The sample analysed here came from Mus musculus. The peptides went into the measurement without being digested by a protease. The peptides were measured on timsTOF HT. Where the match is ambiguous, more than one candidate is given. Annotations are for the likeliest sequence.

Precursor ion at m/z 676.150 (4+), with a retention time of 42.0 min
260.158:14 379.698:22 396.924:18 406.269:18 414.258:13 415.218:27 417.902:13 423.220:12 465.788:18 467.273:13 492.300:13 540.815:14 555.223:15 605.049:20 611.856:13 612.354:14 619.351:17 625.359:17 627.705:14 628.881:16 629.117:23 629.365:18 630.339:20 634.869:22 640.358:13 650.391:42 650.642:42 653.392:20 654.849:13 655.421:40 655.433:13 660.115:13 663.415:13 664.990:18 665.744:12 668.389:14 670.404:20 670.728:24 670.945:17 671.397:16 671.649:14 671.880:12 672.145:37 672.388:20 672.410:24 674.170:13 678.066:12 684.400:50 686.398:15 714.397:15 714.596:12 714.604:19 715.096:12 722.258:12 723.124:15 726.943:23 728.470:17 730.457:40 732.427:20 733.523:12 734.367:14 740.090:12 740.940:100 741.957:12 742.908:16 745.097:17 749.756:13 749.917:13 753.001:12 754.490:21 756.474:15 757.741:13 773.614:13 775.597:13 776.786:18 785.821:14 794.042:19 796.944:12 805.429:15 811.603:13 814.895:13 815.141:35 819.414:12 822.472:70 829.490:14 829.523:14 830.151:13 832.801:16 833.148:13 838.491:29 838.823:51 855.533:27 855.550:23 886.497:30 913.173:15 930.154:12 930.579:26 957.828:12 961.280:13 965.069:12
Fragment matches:
- y3, 260.158
- b6^2, 379.698
- y8-18^2, 406.269
- b7^2, 415.218
- y9^2, 465.788
- b4, 467.273
- y22^4, 612.354
- b5, 630.339
- b11^2, 634.869
- p-18^4, 671.649
- p-17^4, 671.880
- b12^2, 684.400
- y7, 730.457
- b13-17^2, 732.427
- b13^2, 740.940
- b14^2, 822.472
- y8, 829.523
- b22^3, 838.491
- b22^3+i, 838.823
- b15^2, 886.497
- y9, 930.579
Matches:
  RVPNYQALLRGVLYQTVSRKVALG 99%
Mods: none
Chemical formula: C122H205N37O32
Backbone bonds with an ion: 14 of 23
Protein: Collagen alpha-1(VI) chain (Col6a1, Q04857)
Protein positions: 1002-1025
Order not fixed by the main ion series: R1-V2, P3-N4, L8-G11, S18-V21, L23-G24